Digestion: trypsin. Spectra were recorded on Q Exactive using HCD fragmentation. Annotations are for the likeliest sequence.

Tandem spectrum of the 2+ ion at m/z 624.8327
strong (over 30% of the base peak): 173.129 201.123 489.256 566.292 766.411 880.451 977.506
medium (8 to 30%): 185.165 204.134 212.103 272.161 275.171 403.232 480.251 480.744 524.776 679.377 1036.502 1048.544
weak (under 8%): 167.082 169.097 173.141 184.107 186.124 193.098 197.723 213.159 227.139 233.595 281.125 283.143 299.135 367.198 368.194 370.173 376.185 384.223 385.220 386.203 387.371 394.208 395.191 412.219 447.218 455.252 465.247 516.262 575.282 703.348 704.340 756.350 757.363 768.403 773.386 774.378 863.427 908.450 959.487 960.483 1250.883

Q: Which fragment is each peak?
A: 204.13 y2 +GK; 275.17 y3 +A; 403.23 y4 +Q; 566.29 y5 +Y; 679.38 y6 +I; 766.41 y7 +S; 880.45 y8 +N; 977.51 y9 +P; 489.26 y9^2; 1048.54 y10 +A; 524.78 y10^2; 201.12 b2 +SL; 272.16 b3 +A; 186.12 y2-H2O; 385.22 y4-H2O; 386.20 y4-NH3; 863.43 y8-NH3; 959.49 y9-H2O; 960.48 y9-NH3; 480.25 y9-H2O^2; 480.74 y9-NH3^2; 516.26 y10-NH3^2; 465.25 b5-H2O; 173.13 a2; 169.10 int(AP); 184.11 int(PN-CO); 212.10 int(PN); 281.13 int(PNS-H2O); 283.14 int(APN); 299.14 int(PNS); 370.17 int(APNS); 412.22 int(PNSI); 575.28 int(PNSIY)

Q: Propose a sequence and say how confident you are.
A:
1) SLAPNSIYQAGK (99%)